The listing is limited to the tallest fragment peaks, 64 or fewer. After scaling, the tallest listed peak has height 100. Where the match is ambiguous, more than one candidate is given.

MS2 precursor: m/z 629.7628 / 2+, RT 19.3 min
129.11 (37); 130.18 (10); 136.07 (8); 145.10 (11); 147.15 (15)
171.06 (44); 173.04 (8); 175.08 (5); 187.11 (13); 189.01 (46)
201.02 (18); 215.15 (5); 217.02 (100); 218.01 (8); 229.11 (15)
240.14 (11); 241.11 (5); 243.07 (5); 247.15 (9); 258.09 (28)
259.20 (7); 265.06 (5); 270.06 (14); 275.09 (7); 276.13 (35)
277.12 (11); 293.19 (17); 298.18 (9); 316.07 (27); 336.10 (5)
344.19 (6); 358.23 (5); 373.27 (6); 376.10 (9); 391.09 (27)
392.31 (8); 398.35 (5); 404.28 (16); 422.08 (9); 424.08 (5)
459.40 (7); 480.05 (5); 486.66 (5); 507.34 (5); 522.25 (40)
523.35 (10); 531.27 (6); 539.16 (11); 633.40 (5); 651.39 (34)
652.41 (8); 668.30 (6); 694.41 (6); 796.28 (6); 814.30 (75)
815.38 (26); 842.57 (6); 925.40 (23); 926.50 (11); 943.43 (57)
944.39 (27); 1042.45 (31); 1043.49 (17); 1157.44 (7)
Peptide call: TDVEYEMDEK, 99%
Elemental formula: C52H79N11O23S; Theoretical neutral mass: 1257.5071 Da; Mass error: +3.1 ppm; Intensity explained: 66%; Cleavages seen: 9 of 9; Order not fixed by the main ion series: none
Peak labels:
129.11 (37) y1-H2O; 130.18 (10) ?; 136.07 (8) immonium Y; 145.10 (11) ?; 147.15 (15) y1
171.06 (44) ?; 173.04 (8) ?; 175.08 (5) ?; 187.11 (13) ?; 189.01 (46) a2
201.02 (18) ?; 215.15 (5) ?; 217.02 (100) b2; 218.01 (8) ?; 229.11 (15) ?
240.14 (11) ?; 241.11 (5) ?; 243.07 (5) ?; 247.15 (9) ?; 258.09 (28) y2-H2O
259.20 (7) ?; 265.06 (5) ?; 270.06 (14) ?; 275.09 (7) ?; 276.13 (35) y2
277.12 (11) ?; 293.19 (17) ?; 298.18 (9) b3-H2O; 316.07 (27) b3; 336.10 (5) ?
344.19 (6) ?; 358.23 (5) ?; 373.27 (6) y3-H2O; 376.10 (9) ?; 391.09 (27) y3
392.31 (8) ?; 398.35 (5) ?; 404.28 (16) ?; 422.08 (9) ?; 424.08 (5) ?
459.40 (7) ?; 480.05 (5) ?; 486.66 (5) ?; 507.34 (5) ?; 522.25 (40) y4
523.35 (10) y4 isotope; 531.27 (6) ?; 539.16 (11) ?; 633.40 (5) ?; 651.39 (34) y5
652.41 (8) y5 isotope; 668.30 (6) ?; 694.41 (6) ?; 796.28 (6) y6-H2O; 814.30 (75) y6
815.38 (26) y6 isotope; 842.57 (6) ?; 925.40 (23) y7-H2O; 926.50 (11) y7-H2O isotope; 943.43 (57) y7
944.39 (27) y7 isotope; 1042.45 (31) y8; 1043.49 (17) y8 isotope; 1157.44 (7) y9

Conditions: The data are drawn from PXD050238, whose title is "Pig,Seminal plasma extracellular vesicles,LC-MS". Species: Sus scrofa domesticus. Sample details: strain: Yorkshire; material: seminal plasma extracellular vesicles; extract: ultracentrifugation-isolated vesicles, urea lysis, FASP trypsin digest. The digesting enzyme was trypsin. Fragmentation: HCD; instrument: Orbitrap Fusion. Fragment tolerance: 0.5 m/z.